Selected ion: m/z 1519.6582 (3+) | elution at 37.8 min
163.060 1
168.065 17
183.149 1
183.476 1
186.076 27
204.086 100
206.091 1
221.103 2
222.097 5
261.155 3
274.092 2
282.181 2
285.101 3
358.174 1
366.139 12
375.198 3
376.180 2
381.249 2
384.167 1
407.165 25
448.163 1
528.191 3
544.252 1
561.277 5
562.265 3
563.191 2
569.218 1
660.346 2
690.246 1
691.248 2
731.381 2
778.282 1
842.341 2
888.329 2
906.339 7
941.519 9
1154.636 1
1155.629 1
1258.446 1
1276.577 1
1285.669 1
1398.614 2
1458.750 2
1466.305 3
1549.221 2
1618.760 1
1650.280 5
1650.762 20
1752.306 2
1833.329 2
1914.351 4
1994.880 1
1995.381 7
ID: no reliable match

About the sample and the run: Cleavage enzyme: trypsin. Spectra were acquired by HCD fragmentation.